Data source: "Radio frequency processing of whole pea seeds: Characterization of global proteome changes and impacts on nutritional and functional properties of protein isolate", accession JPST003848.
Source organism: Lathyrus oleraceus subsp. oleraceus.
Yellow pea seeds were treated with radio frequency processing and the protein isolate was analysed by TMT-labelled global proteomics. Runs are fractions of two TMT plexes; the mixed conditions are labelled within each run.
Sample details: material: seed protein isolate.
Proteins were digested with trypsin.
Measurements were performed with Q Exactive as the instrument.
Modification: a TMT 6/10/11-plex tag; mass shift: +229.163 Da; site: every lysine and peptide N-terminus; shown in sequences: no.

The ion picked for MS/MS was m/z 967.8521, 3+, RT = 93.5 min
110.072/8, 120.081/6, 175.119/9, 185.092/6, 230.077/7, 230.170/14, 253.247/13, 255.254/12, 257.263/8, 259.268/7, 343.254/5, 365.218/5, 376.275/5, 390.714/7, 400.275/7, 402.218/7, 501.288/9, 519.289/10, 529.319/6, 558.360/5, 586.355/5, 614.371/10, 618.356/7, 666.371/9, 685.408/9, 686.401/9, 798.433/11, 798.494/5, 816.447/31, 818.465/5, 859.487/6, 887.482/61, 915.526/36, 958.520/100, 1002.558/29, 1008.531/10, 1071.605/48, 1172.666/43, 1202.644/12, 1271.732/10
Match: LGWTEAALMAGANDVGLSPSIVGSLSR
Confidence in the match: 0.99
Precursor error: +2.6 ppm
Cleavages seen: 15 of 26
Species: Pisum sativum
Stretches of unproven order: T4-E5, A10-D14, G16-L17, P19-I21, G23-S26
Assignments:
m/z 175.119: y1
m/z 519.289: y5
m/z 618.356: y6
m/z 915.526: y9
m/z 1002.558: y10
m/z 1172.666: y12
m/z 1271.732: y13
m/z 343.254: b1
m/z 400.275: b2
m/z 586.355: b3
m/z 816.447: b5
m/z 887.482: b6
m/z 958.520: b7
m/z 1071.605: b8
m/z 1202.644: b9
m/z 798.433: b5-H2O
m/z 558.360: a3
m/z 859.487: a6
m/z 185.092: int(SP)
m/z 230.077: int(ND)
m/z 230.170: whole tag